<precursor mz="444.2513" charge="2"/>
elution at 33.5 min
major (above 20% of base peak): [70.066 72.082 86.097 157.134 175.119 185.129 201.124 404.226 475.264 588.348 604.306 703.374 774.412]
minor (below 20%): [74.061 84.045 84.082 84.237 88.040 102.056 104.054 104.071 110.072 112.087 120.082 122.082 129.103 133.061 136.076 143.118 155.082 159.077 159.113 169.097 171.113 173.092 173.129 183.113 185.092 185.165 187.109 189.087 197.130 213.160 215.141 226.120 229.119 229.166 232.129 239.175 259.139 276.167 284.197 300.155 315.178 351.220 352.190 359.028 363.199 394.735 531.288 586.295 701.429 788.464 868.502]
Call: LAVEAGATR
Chance of being right: 0.99
Modifications: none
Cleavages seen: 7 of 8
Observed mass: 886.488 Da
Order taken from the database: G6-A7
Peak annotations:
86.097,L/I immonium
604.306,y6
475.264,y5
703.374,y7
185.129,b2
72.082,V immonium
157.134,a2
404.226,y4
774.412,y8
201.124,VE-CO internal
175.119,y1
229.119,VE internal
74.061,T immonium
143.118,AV-CO internal
586.295,y6-H2O
102.056,E immonium
171.113,AV internal
284.197,b3
84.045,E-H2O immonium
112.087,R-NH3 immonium
300.155,AVE internal
352.190,y7^2
155.082,AT-H2O internal
259.139,y2-NH3
173.092,AT internal
276.167,y2

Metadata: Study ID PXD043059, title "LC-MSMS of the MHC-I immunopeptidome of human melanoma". Material from Homo sapiens was analysed. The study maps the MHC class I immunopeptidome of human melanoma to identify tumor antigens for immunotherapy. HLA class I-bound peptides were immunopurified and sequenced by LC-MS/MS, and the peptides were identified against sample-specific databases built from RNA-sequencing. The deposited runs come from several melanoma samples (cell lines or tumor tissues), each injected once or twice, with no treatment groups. Sample details: extract: MHC class I immunoprecipitated peptides. Undigested sample; no protease applied. Run on orbitrap.